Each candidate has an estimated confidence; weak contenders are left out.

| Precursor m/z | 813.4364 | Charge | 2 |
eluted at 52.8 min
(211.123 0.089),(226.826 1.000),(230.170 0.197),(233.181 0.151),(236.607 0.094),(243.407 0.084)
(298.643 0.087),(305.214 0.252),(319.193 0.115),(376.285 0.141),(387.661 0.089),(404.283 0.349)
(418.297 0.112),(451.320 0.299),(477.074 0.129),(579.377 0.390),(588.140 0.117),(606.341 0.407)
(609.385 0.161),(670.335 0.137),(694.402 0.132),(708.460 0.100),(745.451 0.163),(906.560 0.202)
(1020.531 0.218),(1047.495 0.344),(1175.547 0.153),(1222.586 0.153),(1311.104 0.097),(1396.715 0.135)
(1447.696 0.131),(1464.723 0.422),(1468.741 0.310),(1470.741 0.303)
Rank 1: [TMTpro]-VSDYYDQK[TMTpro] (99%)
Mods: a TMTpro tag on the N-terminus and a TMTpro tag on K8
Molecular formula: C61[13C]14H114N12[15N]4O23
Calculated monoisotopic mass: 1624.8594 Da
Share of listed intensity explained: 39%
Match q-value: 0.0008
Species: Bdellovibrio bacteriovorus
Measured neutral mass: 1624.858 Da
Residues the ladder does not order: S2-D3
Annotation: 305.214: whole tag | 376.285: a(1)+ | 404.283: b(1)+ | 451.320: y(1)+ | 579.377: y(2)+ | 606.341: b(3)+ | 694.402: y(3)+ | 1020.531: y(5)+ | 1047.495: b(6)+ | 1175.547: b(7)+ | 1222.586: y(7)+

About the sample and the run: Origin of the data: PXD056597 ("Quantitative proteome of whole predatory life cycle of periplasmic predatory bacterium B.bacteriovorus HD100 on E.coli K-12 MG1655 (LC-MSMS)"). The specimen is from Bdellovibrio bacteriovorus HD100. Enzyme: trypsin. Measured on Orbitrap Fusion Lumos.